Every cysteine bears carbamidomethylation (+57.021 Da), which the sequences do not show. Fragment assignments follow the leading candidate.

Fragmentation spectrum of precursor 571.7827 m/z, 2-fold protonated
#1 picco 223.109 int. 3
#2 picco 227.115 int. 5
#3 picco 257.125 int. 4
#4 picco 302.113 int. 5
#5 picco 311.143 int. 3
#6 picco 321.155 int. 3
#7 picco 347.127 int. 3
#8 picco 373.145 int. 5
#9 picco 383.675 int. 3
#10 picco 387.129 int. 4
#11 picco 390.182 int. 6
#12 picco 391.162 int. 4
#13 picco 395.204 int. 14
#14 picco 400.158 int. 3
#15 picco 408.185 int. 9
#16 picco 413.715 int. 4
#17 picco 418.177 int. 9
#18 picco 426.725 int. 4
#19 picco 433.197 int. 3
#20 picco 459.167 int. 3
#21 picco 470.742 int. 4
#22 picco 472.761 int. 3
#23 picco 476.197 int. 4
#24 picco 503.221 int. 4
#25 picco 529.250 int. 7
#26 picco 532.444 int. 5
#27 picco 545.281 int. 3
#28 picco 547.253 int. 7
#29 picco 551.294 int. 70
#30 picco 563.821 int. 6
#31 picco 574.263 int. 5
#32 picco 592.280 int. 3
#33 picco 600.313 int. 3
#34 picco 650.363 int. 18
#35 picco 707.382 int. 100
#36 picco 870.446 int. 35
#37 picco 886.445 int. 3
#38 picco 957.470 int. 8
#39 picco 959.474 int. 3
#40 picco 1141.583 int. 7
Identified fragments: y3 +GYR (395.204) | y5 +GV (551.294) | y6 +V (650.363) | y7 +G (707.382) | y8 +Y (870.446) | y9 +S (957.470) | y2-NH3 (321.155) | b5-H2O (418.177) | b7-H2O (574.263)
Best match: GGASYGVGVGYR
Probability correct: 99%
Also possible: none
Modifications: none; Calculated mass: 1141.5516 Da; Precursor error: -0.7 ppm; Explained intensity: 66%

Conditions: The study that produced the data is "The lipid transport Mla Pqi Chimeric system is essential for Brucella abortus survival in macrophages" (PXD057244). The sample was obtained from Brucella abortus. Digestion of the proteins employed trypsin. Measured on timsTOF Pro.